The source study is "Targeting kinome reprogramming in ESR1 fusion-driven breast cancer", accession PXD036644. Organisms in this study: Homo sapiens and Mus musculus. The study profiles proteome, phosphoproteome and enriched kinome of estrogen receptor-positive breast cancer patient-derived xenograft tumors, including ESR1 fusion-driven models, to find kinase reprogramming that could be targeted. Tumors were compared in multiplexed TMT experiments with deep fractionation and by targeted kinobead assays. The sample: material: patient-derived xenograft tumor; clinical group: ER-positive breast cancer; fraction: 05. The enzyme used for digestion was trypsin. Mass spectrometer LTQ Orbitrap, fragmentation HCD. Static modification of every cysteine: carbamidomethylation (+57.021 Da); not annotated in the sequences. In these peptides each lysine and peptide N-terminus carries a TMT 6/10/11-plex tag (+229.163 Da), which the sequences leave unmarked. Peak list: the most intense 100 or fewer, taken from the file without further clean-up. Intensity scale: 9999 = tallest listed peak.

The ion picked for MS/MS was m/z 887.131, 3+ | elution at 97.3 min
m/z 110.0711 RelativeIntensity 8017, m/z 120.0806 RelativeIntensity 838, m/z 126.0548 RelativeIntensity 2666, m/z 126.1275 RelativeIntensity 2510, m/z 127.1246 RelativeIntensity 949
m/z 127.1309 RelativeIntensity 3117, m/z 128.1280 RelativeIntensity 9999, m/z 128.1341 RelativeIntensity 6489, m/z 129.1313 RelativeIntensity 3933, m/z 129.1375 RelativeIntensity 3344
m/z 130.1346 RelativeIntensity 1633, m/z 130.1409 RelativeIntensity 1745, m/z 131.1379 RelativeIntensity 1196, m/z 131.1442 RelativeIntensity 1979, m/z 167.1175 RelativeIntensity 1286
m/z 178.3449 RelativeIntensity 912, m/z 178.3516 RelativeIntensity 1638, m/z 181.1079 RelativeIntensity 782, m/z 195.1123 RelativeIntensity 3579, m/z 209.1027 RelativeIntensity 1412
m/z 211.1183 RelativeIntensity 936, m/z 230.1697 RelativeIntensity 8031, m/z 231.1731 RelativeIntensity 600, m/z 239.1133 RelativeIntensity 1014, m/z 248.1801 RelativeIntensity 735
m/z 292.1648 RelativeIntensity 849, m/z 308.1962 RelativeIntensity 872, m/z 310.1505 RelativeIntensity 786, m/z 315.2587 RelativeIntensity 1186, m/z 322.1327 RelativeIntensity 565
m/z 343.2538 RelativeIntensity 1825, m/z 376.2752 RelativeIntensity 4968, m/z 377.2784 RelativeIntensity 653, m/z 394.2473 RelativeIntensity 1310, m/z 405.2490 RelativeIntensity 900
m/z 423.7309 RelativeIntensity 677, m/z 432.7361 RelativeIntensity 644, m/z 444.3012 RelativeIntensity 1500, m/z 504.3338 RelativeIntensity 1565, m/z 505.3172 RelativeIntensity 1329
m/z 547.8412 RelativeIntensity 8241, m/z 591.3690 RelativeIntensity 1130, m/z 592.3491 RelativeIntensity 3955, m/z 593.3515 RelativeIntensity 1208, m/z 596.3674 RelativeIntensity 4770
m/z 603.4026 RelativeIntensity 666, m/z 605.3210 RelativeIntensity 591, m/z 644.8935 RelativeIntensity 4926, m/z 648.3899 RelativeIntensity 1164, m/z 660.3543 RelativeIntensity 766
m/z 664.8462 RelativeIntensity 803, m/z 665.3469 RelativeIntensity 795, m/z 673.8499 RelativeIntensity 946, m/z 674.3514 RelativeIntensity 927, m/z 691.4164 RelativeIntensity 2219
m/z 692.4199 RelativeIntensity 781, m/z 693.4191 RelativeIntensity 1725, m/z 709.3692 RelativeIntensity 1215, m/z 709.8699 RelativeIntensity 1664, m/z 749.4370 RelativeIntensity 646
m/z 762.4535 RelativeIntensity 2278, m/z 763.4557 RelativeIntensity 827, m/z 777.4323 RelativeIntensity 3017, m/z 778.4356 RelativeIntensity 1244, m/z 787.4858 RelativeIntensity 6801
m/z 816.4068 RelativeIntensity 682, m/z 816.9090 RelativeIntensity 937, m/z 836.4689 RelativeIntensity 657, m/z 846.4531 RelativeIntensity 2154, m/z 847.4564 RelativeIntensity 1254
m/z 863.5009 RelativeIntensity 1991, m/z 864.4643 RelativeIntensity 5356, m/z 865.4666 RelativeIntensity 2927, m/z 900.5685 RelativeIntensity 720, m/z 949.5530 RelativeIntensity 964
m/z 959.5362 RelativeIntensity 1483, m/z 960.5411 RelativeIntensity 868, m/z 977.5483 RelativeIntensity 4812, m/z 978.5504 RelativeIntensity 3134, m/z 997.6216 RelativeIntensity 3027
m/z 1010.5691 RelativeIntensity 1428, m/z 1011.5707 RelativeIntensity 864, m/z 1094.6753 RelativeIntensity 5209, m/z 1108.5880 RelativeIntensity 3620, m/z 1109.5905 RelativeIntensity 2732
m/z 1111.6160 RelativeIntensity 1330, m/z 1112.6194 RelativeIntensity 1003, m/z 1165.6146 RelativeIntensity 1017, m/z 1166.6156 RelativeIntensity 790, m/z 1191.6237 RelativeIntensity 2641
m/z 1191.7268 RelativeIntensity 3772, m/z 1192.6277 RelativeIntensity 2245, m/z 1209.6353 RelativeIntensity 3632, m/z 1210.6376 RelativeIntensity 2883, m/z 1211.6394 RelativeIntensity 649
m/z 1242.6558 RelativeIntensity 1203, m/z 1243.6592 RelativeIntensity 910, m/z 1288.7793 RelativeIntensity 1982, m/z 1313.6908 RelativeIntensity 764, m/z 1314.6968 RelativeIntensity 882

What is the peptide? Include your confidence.
LTFGESLMTHAMTFTAVSEK
Match probability: 99%

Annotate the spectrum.
110.0711 -> imm H, 120.0806 -> imm F, 126.1275 -> tag reporter, 127.1246 -> tag reporter, 127.1309 -> tag reporter, 128.1280 -> tag reporter, 128.1341 -> tag reporter, 129.1313 -> tag reporter, 129.1375 -> tag reporter, 130.1346 -> tag reporter, 130.1409 -> tag reporter, 131.1379 -> tag reporter, 131.1442 -> tag reporter, 181.1079 -> int HA-CO, 209.1027 -> int HA, 211.1183 -> int TH-CO, 230.1697 -> whole tag, 231.1731 -> whole tag 13C, 239.1133 -> int TH, 310.1505 -> int THA, 315.2587 -> a1, 343.2538 -> b1, 376.2752 -> y1, 377.2784 -> y1 13C, 444.3012 -> b2, 505.3172 -> y2, 591.3690 -> b3, 592.3491 -> y3, 593.3515 -> y3 13C, 648.3899 -> b4, 664.8462 -> b10-H2O(2+), 665.3469 -> b10-H2O(2+) 13C, 673.8499 -> b10(2+), 674.3514 -> b10(2+) 13C, 691.4164 -> y4, 692.4199 -> y4 13C, 709.3692 -> b11(2+), 709.8699 -> b11(2+) 13C, 749.4370 -> a5, 762.4535 -> y5, 763.4557 -> y5 13C, 777.4323 -> b5, 778.4356 -> b5 13C, 816.4068 -> b13-H2O(2+), 816.9090 -> b13-H2O(2+) 13C, 836.4689 -> a6, 846.4531 -> b6-H2O, 847.4564 -> b6-H2O 13C, 863.5009 -> y6, 864.4643 -> b6, 865.4666 -> b6 13C, 949.5530 -> a7, 959.5362 -> b7-H2O, 960.5411 -> b7-H2O 13C, 977.5483 -> b7, 978.5504 -> b7 13C, 1010.5691 -> y7, 1011.5707 -> y7 13C, 1108.5880 -> b8, 1109.5905 -> b8 13C, 1111.6160 -> y8, 1112.6194 -> y8 13C, 1191.6237 -> b9-H2O, 1192.6277 -> b9-H2O 13C, 1209.6353 -> b9, 1210.6376 -> b9 13C, 1211.6394 -> b9 13C2, 1242.6558 -> y9, 1243.6592 -> y9 13C, 1313.6908 -> y10, 1314.6968 -> y10 13C

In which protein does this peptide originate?
Bleomycin hydrolase (BLMH, Q13867, Homo sapiens), residues 363 to 382.